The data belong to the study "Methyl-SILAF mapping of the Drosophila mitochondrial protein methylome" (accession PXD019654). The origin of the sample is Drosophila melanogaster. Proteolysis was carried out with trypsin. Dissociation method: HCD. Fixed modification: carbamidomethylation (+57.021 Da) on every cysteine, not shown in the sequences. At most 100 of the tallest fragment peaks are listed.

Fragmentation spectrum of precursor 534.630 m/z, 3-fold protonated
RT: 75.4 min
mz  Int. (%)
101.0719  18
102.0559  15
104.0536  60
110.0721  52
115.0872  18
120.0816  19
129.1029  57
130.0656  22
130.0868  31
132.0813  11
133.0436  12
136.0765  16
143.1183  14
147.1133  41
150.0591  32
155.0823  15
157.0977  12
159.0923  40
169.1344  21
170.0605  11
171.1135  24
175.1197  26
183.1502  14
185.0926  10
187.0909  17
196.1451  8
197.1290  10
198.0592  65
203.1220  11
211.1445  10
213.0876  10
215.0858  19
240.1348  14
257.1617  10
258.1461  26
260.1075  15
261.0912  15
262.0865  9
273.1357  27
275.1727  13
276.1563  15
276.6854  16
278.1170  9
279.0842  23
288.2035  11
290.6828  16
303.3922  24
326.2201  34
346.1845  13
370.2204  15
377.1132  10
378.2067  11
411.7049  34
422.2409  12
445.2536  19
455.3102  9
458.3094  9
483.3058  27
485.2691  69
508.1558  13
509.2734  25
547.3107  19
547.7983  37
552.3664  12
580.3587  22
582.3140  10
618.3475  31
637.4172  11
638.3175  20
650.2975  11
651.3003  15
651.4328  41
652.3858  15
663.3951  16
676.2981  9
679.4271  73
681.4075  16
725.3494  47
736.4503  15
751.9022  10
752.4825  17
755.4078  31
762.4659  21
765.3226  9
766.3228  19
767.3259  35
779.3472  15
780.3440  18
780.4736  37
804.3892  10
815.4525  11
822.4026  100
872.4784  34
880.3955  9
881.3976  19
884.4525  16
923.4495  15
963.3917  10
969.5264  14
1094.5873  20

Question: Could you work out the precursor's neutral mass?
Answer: Result 1600.868 Da; calc: (m/z − 1.00728) × 3.

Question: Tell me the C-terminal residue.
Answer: K, lysine.

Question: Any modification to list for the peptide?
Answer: Negative.

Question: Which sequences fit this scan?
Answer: {"VGGRIPVTPSESFQK": "99%"}

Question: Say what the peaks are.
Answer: 147.11 y1 +K; 275.17 y2 +Q; 422.24 y3 +F; 509.27 y4 +S; 638.32 y5 +E; 725.35 y6 +S; 822.40 y7 +P; 411.70 y7^2+; 923.45 y8 +T; 751.90 y14^2+; 157.10 b2 +VG; 370.22 b4 +GR; 483.31 b5 +I; 580.36 b6 +P; 290.68 b6^2+; 679.43 b7 +V; 780.47 b8 +T; 547.31 b11^2+ +PSE; 130.09 y1-NH3; 257.16 y2-H2O; 258.15 y2-NH3; 804.39 y7-H2O; 762.47 b8-H2O; 582.31 b12-NH3^2+; 129.10 a2; 455.31 a5; 552.37 a6; 651.43 a7; 752.48 a8; 676.30 internal-PSESFQ; 101.07 Imm-Q; 102.06 Imm-E; 120.08 Imm-F

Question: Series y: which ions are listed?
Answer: y1, y2, y3, y4, y5, y6, y7, y8 and y14.

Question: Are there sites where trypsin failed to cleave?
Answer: 1 altogether: after R4.

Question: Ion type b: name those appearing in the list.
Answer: b2, b4, b5, b6, b7, b8 and b11.

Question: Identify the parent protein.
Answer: Glutamate dehydrogenase, mitochondrial (Gdh, P54385), residues 486 to 500.